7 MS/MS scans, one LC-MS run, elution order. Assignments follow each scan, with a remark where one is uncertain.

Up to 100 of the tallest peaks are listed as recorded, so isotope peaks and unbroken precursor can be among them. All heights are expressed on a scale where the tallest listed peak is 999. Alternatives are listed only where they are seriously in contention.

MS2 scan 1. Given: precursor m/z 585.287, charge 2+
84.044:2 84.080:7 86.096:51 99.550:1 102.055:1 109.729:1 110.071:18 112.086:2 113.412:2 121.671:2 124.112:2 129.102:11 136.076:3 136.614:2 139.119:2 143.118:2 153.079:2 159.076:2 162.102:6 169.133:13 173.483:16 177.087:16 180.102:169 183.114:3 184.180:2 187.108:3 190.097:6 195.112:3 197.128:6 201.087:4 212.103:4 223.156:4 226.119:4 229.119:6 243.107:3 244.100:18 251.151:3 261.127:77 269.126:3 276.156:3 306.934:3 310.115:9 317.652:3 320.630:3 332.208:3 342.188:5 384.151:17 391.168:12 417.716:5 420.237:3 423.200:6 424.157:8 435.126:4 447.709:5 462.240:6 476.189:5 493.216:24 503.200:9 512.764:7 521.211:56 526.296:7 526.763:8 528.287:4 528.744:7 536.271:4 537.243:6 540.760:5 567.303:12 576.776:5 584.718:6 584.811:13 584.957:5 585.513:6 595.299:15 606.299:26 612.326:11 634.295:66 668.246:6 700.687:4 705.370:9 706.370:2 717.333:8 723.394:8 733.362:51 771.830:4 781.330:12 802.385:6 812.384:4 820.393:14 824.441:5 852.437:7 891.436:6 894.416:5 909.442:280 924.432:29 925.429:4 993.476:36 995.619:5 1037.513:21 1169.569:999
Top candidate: IM(ox)PNGDHIVSA, 90%
Interpreted peaks: {"86.096": "L/I immonium", "110.071": "H immonium", "159.076": "y2-H2O", "177.087": "y2", "197.128": "b2-CH4SO", "261.127": "b2", "269.126": "PNG internal", "276.156": "y3", "310.115": "GDH internal", "384.151": "PNGD internal", "391.168": "b7 2+", "423.200": "GDHI internal", "424.157": "NGDH internal", "447.709": "b8 2+", "521.211": "PNGDH internal", "526.296": "y5", "528.744": "y10 2+", "540.760": "b10 2+", "576.776": "parent-NH3 2+", "634.295": "PNGDHI internal", "717.333": "b7-CH4SO", "781.330": "b7", "812.384": "y8", "891.436": "y9-H2O", "894.416": "b8", "909.442": "y9", "993.476": "b9"}

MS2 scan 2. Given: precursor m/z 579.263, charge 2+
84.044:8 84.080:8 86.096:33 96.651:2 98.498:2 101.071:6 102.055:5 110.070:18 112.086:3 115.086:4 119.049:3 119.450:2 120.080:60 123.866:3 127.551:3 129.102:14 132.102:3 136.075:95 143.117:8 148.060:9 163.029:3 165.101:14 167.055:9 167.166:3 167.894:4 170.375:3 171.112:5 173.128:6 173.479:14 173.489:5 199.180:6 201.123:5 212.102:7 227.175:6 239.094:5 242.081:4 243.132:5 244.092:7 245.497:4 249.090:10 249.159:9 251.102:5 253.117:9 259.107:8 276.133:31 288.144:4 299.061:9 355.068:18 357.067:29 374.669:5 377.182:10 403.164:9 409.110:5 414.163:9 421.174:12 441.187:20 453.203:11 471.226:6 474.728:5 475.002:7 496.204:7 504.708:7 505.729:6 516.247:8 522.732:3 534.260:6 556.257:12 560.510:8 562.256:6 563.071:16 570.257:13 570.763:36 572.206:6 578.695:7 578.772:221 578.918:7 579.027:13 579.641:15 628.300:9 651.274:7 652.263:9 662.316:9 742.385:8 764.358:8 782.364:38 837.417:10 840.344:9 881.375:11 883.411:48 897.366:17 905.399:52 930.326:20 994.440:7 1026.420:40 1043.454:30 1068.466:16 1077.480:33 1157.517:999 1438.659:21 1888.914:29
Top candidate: TM(ox)ATLQQDYA, 90%
Interpreted peaks: {"84.044": "Q-NH3 immonium", "86.096": "L/I immonium", "101.071": "Q immonium", "136.075": "Y immonium", "249.090": "b2", "253.117": "y2", "403.164": "b4-H2O", "421.174": "b4", "496.204": "y4", "516.247": "b5-H2O", "534.260": "b5", "570.257": "parent-H2O 2+", "662.316": "b6", "905.399": "b8", "1068.466": "b9", "1157.517": "parent"}

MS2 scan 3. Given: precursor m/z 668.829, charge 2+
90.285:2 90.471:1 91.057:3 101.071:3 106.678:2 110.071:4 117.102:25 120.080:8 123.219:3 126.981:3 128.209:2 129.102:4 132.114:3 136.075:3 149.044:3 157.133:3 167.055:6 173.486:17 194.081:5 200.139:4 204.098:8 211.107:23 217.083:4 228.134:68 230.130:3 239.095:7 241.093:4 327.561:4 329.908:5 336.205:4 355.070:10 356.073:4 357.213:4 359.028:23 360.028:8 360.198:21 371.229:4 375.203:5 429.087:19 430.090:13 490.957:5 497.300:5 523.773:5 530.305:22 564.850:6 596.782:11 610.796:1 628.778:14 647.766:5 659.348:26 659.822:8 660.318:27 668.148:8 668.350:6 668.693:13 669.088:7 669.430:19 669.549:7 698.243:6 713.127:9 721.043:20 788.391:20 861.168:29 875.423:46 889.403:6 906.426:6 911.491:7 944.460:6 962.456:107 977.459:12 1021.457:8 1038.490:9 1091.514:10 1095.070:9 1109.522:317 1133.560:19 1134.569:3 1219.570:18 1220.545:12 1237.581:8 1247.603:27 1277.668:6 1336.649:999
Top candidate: VQFSSEEGLRNA, 99%
Interpreted peaks: {"101.071": "Q immonium", "120.080": "F immonium", "200.139": "a2", "204.098": "y2", "211.107": "b2-NH3", "228.134": "b2", "360.198": "y3", "375.203": "b3", "530.305": "y5", "659.348": "y6", "659.822": "parent-H2O 2+", "660.318": "parent-NH3 2+", "788.391": "y7", "875.423": "y8", "962.456": "y9", "977.459": "b9", "1091.514": "y10-H2O", "1109.522": "y10", "1133.560": "b10", "1134.569": "b10 M+1", "1219.570": "y11-H2O", "1220.545": "y11-NH3", "1237.581": "y11", "1247.603": "b11", "1336.649": "parent"}

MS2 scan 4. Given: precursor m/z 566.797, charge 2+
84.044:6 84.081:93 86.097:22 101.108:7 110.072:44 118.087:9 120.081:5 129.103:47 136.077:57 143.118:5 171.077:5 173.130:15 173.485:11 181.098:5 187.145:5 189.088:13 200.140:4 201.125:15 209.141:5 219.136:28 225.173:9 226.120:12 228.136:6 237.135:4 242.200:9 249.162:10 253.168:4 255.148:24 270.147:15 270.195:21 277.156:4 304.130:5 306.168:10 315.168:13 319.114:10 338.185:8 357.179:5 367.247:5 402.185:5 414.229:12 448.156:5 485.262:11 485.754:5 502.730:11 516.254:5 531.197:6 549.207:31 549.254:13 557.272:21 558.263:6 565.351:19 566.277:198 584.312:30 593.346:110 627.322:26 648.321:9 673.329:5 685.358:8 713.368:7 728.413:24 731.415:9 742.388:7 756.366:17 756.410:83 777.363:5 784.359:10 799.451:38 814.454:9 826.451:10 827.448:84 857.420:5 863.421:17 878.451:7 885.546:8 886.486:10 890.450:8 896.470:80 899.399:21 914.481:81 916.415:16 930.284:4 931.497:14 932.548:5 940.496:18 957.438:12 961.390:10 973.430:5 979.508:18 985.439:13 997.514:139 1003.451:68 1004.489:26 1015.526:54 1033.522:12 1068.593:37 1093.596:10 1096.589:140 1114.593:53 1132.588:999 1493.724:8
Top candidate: KNLEVFM(ox)HV, 75%; else KDAVGLSKDEA, 15%
Different peptides fit this precursor.
Interpreted peaks for the leading candidate: {"84.044": "E-H2O immonium", "84.081": "K-NH3 immonium", "86.097": "L/I immonium", "101.108": "a1", "110.072": "H immonium", "118.087": "y1", "120.081": "F immonium", "226.120": "b2-NH3", "237.135": "y2-H2O", "255.148": "y2", "338.185": "y3-CH4SO", "402.185": "y3", "485.262": "b4", "549.254": "y4", "648.321": "y5", "731.415": "b6", "777.363": "y6", "826.451": "y7-CH4SO", "878.451": "b7", "890.450": "y7", "1004.489": "y8", "1132.588": "parent"}
Probably mixed in: RLPPEYASTV (2+, m/z 566.80): y2 219.136, b2 270.195, y3 306.168, b3 367.247, y8 863.421, b9 1015.526

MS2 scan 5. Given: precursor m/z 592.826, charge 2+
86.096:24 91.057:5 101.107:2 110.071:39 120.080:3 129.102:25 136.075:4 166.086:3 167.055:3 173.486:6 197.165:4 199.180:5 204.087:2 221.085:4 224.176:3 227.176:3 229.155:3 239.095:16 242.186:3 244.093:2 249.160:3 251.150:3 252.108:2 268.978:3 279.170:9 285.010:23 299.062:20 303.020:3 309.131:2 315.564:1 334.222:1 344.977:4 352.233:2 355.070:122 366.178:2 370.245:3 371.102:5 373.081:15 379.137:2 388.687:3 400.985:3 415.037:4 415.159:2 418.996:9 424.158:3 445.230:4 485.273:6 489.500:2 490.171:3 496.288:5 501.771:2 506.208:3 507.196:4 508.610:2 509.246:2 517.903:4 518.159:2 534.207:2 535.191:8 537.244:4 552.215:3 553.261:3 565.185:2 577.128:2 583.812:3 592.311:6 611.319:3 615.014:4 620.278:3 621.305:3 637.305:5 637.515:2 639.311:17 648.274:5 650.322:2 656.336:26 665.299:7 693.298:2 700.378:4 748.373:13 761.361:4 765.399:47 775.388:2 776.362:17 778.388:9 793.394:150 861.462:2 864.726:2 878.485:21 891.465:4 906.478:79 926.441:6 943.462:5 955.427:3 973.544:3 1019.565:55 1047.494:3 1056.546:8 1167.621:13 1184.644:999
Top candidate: KLQDGNHLLF, 90%
Interpreted peaks: {"86.096": "L/I immonium", "101.107": "a1", "110.071": "H immonium", "120.080": "F immonium", "166.086": "y1", "224.176": "b2-H2O", "242.186": "b2", "279.170": "y2", "309.131": "GNH internal", "352.233": "b3-H2O", "370.245": "b3", "388.687": "b7-NH3 2+", "415.159": "QDGN internal", "424.158": "DGNH internal", "445.230": "b8-NH3 2+", "485.273": "b4", "501.771": "b9-NH3 2+", "583.812": "parent-H2O 2+", "639.311": "b6-NH3", "656.336": "b6", "700.378": "y6", "765.399": "a7", "775.388": "b7-H2O", "776.362": "b7-NH3", "793.394": "b7", "878.485": "a8", "906.478": "b8", "926.441": "y8-NH3", "943.462": "y8", "1019.565": "b9", "1056.546": "y9", "1184.644": "parent"}

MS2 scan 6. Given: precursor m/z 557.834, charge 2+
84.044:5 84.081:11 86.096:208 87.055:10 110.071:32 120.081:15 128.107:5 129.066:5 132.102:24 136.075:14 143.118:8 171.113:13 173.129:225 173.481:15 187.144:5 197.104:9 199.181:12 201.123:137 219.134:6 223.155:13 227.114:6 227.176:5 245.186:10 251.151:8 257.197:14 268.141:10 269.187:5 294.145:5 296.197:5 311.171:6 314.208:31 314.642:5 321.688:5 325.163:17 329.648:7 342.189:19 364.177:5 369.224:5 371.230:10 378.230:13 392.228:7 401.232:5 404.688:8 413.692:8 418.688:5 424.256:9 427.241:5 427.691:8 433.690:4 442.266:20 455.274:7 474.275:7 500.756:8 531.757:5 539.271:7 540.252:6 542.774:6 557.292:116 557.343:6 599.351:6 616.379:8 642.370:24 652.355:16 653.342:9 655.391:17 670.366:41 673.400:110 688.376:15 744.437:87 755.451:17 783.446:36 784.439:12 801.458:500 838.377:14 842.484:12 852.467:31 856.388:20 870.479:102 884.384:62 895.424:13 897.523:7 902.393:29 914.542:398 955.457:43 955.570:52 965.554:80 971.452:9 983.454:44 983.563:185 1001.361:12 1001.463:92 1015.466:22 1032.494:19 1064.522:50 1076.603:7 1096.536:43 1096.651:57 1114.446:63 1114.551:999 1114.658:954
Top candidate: SLLGAGRQSLL, 99%
Interpreted peaks: {"84.044": "Q-NH3 immonium", "86.096": "L/I immonium", "129.066": "GA internal", "132.102": "y1", "143.118": "LG-CO internal", "171.113": "LG internal", "173.129": "a2", "201.123": "b2", "227.176": "y2-H2O", "245.186": "y2", "296.197": "b3-H2O", "314.208": "b3", "342.189": "GRQ internal", "371.230": "b4", "392.228": "b8 2+", "401.232": "y8 2+", "424.256": "b5-H2O", "442.266": "b5", "599.351": "y5-NH3", "616.379": "y5", "655.391": "b7", "673.400": "y6", "744.437": "y7", "755.451": "a8", "783.446": "b8", "784.439": "y8-NH3", "801.458": "y8", "842.484": "a9", "852.467": "b9-H2O", "870.479": "b9", "897.523": "y9-NH3", "914.542": "y9", "955.570": "a10", "965.554": "b10-H2O", "983.563": "b10", "1114.658": "parent"}

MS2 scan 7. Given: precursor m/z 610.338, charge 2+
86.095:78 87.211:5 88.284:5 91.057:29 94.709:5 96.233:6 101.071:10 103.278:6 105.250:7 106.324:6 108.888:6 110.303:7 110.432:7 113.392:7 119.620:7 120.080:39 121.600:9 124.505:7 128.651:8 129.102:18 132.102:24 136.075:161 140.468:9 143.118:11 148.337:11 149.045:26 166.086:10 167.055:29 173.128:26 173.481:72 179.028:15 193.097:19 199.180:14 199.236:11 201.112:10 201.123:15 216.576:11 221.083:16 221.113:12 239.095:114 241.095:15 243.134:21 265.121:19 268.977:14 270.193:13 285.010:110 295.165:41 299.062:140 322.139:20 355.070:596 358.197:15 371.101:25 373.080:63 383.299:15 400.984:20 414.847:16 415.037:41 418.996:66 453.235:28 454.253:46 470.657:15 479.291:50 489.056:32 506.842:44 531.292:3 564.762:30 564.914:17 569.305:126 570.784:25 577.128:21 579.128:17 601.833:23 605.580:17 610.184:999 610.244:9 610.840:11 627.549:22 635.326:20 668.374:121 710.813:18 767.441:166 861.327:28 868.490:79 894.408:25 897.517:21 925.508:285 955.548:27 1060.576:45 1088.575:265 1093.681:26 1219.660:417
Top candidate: RLPSDVVTGYL, 99%
Interpreted peaks: {"86.095": "L/I immonium", "132.102": "y1", "136.075": "Y immonium", "270.193": "b2", "295.165": "y2", "322.139": "TGY internal", "453.235": "y4", "454.253": "b9-H2O 2+", "569.305": "b5", "668.374": "b6", "767.441": "b7", "868.490": "b8", "897.517": "a9", "925.508": "b9", "1060.576": "a10", "1088.575": "b10"}

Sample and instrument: The origin of the sample is Homo sapiens. Sample details: run type: fraction series; strain: SK-N-MC expressing HLA-A*02:01; material: cells; health: Ewing sarcoma; treatment: untreated; extract: HLA class I peptides (bb7.2 immunoprecipitation); fraction: 5. Keep in mind that nobody digested this sample with a protease before measuring it. The mass spectrometer was Orbitrap Fusion.